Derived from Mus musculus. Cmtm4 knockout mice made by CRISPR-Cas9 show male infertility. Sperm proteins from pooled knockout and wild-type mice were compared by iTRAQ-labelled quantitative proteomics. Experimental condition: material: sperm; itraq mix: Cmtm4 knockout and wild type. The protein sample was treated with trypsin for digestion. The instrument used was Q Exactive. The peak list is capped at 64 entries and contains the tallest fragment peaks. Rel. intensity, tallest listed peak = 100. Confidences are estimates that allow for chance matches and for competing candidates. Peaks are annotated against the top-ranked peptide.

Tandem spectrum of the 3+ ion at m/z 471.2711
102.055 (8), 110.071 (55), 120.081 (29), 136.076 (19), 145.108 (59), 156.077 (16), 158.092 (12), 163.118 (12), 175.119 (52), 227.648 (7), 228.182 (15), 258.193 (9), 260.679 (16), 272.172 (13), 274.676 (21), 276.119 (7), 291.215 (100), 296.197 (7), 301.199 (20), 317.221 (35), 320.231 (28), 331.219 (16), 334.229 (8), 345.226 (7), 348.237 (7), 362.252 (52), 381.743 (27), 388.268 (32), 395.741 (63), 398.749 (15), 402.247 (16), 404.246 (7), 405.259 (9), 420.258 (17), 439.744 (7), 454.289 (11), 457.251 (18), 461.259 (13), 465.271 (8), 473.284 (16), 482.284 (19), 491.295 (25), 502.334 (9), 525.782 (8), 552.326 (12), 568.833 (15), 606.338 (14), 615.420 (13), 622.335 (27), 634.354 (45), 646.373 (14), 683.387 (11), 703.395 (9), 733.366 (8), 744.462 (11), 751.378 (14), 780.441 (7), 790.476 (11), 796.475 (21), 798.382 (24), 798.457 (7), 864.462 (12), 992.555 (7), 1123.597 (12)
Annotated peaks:
| m/z | ion |
|---|---|
| 291.215 | y1 +K[+144.1021] |
| 362.252 | y2 +A |
| 491.295 | y3 +E |
| 622.335 | y4 +M |
| 751.378 | y5 +E |
| 864.462 | y6 +L |
| 568.833 | y7++ +K[+144.1021] |
| 274.676 | b2++ +[+144.1021]-MK[+144.1021] |
| 331.219 | b3++ +L |
| 790.476 | b4 +E |
| 395.741 | b4++ |
| 461.259 | b5++ +M |
| 525.782 | b6++ +E |
| 345.226 | y2-NH3 |
| 473.284 | y3-H2O |
| 733.366 | y5-H2O |
| 465.271 | precursor-H2O+++ |
| 646.373 | int. K[+144.1021]LEM |
| 102.055 | immonium E |
| 145.108 | intact tag |
Hits:
#1 [+144.1021]-MK[+144.1021]LEMEAK[+144.1021] 99%
PTMs: an iTRAQ 4-plex tag on the N-terminus, an iTRAQ 4-plex tag on K2 and an iTRAQ 4-plex tag on K8; Molecular formula: C53[13C]9H110N13[15N]3O16S2; Mass error: -1.8 ppm; Explained intensity: 40%; Cleavages seen: 7 of 7; Organism: Mus musculus; Observed mass: 1410.791 Da; Stretches of unproven order: none